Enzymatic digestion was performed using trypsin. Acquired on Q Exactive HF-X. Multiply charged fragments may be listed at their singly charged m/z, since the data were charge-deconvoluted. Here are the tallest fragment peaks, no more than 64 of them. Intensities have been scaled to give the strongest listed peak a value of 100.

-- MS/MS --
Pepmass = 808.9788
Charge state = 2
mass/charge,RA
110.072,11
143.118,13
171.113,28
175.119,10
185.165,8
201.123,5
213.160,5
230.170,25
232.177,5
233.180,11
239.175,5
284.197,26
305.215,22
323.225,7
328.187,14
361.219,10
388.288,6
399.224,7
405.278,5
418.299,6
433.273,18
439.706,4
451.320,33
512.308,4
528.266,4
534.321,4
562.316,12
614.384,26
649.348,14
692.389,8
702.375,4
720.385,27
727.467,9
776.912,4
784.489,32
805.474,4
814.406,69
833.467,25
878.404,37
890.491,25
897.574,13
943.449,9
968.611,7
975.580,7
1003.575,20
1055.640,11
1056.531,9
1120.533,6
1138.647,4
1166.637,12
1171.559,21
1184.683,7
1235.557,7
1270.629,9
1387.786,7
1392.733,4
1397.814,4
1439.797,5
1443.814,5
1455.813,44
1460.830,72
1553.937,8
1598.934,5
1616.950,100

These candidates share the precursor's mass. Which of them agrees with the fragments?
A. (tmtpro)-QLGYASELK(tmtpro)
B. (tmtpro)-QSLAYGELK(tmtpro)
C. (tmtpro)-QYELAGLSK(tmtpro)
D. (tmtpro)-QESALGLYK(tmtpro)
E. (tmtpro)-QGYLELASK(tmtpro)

Choice D ((tmtpro)-QESALGLYK(tmtpro)). Counting the matched b and y ions gives 4 for A, 4 for B, 4 for C, 16 for D and 4 for E.

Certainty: 0.99
Matched peaks:
m/z 284.197: int(LGL)
m/z 305.215: cleaved tag
m/z 405.278: a1
m/z 433.273: b1
m/z 451.320: y1
m/z 534.321: a2
m/z 562.316: b2
m/z 614.384: y2
m/z 649.348: b3
m/z 692.389: a4
m/z 702.375: b4-H2O
m/z 720.385: b4
m/z 727.467: y3
m/z 784.489: y4
m/z 805.474: a5
m/z 833.467: b5
m/z 890.491: b6
m/z 897.574: y5
m/z 968.611: y6
m/z 975.580: a7
m/z 1003.575: b7
m/z 1055.640: y7
m/z 1138.647: a8
m/z 1166.637: b8
m/z 1184.683: y8
m/z 1616.950: parent